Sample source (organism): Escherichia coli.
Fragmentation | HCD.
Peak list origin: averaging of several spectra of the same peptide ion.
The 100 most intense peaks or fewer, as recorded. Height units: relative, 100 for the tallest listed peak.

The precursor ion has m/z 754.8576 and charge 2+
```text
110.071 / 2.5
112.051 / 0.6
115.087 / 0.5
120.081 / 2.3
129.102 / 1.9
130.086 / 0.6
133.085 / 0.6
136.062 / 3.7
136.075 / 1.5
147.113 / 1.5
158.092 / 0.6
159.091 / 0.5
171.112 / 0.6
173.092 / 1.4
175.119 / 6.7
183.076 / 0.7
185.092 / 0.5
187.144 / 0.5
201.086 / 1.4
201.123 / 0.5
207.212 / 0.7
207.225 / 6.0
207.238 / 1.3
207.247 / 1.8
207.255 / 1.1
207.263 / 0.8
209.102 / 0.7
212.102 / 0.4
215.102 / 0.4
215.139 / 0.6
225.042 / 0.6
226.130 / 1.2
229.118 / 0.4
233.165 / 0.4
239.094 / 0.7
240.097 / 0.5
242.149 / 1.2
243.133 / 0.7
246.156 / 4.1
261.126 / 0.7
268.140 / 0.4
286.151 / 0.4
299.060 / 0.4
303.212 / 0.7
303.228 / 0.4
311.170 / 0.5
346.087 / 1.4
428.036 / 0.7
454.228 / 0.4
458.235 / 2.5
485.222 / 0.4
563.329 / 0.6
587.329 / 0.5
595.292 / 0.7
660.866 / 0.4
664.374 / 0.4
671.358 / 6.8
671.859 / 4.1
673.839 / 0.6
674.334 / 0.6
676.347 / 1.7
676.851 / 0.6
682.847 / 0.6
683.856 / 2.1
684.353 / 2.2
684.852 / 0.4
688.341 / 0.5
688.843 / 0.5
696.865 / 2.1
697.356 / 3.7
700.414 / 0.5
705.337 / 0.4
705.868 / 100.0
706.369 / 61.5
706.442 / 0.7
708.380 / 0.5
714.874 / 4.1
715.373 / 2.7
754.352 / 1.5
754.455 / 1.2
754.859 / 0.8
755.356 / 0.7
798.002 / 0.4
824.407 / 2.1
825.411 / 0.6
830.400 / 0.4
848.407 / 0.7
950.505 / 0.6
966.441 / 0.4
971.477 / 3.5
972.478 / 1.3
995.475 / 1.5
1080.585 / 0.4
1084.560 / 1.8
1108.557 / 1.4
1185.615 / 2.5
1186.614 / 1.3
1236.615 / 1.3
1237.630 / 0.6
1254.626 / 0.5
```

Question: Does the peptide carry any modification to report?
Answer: Yes, this peptide has phosphorylation on S1 and carbamidomethylation on C6.

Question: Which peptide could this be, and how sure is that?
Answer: S(+79.97)RTIFC(+57.02)TFLQR (prob. 99%)

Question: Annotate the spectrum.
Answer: 175.119 = y(1), 563.329 = y(4), 664.374 = y(5), 824.407 = y(6), 971.477 = y(7), 1084.560 = y(8), 1185.615 = y(9), 671.358 = y(10)²⁺, 158.092 = y(1)-NH3, 286.151 = y(2)-NH3, 226.130 = b(2)-H3PO4, 587.329 = b(5)-H3PO4, 848.407 = b(7)-H3PO4, 995.475 = b(8)-H3PO4, 1108.557 = b(9)-H3PO4, 1236.615 = b(10)-H3PO4, 705.868 = p-H3PO4²⁺, 754.859 = p²⁺, 187.144 = internal TI-CO, 215.139 = internal TI, 242.149 = internal LQ, 120.081 = Imm-F, 671.859 = y(10)²⁺ isotope, 706.369 = p-H3PO4²⁺ isotope, 755.356 = p²⁺ isotope, 825.411 = y(6) isotope, 972.478 = y(7) isotope, 1186.614 = y(9) isotope, 1237.630 = b(10)-H3PO4 isotope